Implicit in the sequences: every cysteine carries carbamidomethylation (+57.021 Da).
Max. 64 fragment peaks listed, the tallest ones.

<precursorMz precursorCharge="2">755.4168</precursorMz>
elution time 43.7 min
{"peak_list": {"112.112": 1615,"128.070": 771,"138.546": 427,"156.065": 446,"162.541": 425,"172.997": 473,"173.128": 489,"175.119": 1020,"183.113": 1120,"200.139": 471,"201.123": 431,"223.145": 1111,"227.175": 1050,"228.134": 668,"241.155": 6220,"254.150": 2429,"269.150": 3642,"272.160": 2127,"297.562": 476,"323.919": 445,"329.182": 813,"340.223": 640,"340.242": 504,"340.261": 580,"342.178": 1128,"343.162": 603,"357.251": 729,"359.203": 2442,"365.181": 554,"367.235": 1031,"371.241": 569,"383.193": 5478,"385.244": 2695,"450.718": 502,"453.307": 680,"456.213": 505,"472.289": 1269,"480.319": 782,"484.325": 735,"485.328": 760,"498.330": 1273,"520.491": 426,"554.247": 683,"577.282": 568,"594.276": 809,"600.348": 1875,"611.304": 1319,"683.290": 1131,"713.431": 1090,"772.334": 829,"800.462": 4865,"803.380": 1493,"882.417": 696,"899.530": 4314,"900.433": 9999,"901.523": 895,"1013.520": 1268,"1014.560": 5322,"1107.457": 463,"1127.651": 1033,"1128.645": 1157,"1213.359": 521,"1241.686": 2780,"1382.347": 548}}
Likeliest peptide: (+26)-ELNLDVSIQLPSR
Probability: 45%
Other contenders: (+26)-ELNLDVSLQLPSR (prob. 45%)
Leucine and isoleucine cannot be told apart here.
Observed mass: 1508.819 Da
Peak assignments (top candidate): 128.07: a1 | 156.07: b1 | 173.13: internal-SI-CO | 175.12: y1 | 183.11: internal-SI-H2O | 200.14: internal-LN-CO | 201.12: internal-SI | 228.13: internal-LN | 241.16: a2 | 269.15: b2 | 329.18: internal-SIQ | 342.18: y3-NH3 | 343.16: internal-NLD | 359.20: y3 | 365.18: b3-H2O | 383.19: b3 | 472.29: y4 | 594.28: b5-NH3 | 600.35: y5 | 611.30: b5 | 713.43: y6 | 800.46: y7 | 899.53: y8 | 1014.56: y9 | 1127.65: y10 | 1128.65: y10 isotope | 1241.69: y11

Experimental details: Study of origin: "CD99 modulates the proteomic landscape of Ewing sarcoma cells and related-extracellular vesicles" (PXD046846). Sampled organism(s): Homo sapiens. Enzyme used for proteolysis: trypsin. Run on Q Exactive.